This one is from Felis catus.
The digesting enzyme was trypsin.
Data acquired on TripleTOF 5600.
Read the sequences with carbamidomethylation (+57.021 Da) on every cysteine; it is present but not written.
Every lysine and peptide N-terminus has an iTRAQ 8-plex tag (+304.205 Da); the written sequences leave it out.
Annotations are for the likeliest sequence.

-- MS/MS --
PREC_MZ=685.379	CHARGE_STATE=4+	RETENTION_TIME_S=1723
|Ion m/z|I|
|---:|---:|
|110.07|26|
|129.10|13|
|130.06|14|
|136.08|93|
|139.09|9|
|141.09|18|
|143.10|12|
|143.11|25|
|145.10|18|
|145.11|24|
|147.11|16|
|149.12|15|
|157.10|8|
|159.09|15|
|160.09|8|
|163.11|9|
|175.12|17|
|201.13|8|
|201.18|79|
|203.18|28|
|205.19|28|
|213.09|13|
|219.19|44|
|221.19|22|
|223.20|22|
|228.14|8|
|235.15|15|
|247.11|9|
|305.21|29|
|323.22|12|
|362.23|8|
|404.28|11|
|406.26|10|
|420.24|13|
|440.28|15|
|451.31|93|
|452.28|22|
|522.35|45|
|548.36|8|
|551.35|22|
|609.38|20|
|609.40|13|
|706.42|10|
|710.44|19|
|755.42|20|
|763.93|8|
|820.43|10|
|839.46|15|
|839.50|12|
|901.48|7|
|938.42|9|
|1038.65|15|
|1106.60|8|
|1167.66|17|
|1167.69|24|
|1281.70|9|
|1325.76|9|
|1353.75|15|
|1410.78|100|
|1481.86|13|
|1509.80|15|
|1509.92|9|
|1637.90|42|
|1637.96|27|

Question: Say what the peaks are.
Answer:
| m/z | ion |
|---|---|
| 451.31 | y1 +K |
| 522.35 | y2 +A |
| 609.38 | y3 +S |
| 839.46 | y5 +ET |
| 420.24 | y5^2 |
| 406.26 | b1 +T |
| 1167.69 | b5 |
| 1353.75 | b6 +W |
| 1410.78 | b7 +G |
| 755.42 | b8^2 +V |
| 1637.90 | b9 +Q |
| 1325.76 | a6 |
| 136.08 | imm Y |
| 159.09 | imm W |
| 305.21 | whole tag |

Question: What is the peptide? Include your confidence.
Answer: TKAEEWGVQYVETSAK (99%)

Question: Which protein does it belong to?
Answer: Small monomeric GTPase (RALB, A0ABI7WS07), residues 145 to 160.